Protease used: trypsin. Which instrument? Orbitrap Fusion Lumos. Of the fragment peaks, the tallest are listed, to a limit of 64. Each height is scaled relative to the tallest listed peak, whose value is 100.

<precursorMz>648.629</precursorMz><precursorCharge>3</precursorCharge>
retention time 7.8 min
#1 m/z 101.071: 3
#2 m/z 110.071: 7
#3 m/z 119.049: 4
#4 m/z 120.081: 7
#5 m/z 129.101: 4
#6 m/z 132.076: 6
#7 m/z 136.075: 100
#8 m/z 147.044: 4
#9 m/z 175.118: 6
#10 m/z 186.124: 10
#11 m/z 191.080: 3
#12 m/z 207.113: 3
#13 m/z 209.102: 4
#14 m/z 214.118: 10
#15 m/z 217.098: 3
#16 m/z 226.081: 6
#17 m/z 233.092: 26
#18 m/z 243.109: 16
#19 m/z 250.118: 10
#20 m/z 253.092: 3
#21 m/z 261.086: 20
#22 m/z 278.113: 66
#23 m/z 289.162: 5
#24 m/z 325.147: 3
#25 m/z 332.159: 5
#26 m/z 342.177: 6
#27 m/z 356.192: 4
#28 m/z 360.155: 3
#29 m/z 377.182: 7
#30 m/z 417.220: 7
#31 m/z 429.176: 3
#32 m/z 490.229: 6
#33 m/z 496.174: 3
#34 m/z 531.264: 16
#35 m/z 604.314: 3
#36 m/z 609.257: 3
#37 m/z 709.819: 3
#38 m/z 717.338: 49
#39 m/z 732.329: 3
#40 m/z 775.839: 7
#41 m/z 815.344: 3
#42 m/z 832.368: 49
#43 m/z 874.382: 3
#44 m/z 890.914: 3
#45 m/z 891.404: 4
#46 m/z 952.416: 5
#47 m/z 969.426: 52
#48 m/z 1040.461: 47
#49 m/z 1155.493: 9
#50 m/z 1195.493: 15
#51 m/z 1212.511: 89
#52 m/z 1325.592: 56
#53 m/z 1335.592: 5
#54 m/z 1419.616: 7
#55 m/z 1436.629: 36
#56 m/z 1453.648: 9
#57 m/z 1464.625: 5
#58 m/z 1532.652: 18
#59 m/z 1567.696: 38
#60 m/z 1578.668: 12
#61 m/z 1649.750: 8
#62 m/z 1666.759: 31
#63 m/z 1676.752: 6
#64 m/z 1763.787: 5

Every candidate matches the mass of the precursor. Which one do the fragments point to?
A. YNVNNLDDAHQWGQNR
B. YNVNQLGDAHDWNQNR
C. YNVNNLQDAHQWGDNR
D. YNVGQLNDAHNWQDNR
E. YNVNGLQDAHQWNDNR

B, namely YNVNQLGDAHDWNQNR. Matched b and y ion counts: 9 for A, 17 for B, 8 for C, 11 for D and 12 for E.

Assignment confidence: very strong
Fragment assignments:
imm. Y 136.075
y10 1212.511
b2 278.113
y11 1325.592
y7 969.426
y5 717.338
y6 832.368
y8 1040.461
y13 1567.696
y12-NH3 1436.629
y14 1666.759
b2-NH3 261.086
internal NQ 243.109
y4 531.264
y10-NH3 1195.493
internal NV-CO 186.124
a2 250.118
internal NV 214.118
y9 1155.493
y12 1453.648
y14-NH3 1649.750
imm. H 110.071
b3 377.182
y13-NH3^2 775.839
y3 417.220
y1 175.118
internal VNQ 342.177
y15-NH3 1763.787
y2 289.162
internal NQL 356.192
internal AH 209.102
y15^2 890.914
b3-NH3 360.155
internal HD 253.092
imm. Q 101.071
y6-NH3 815.344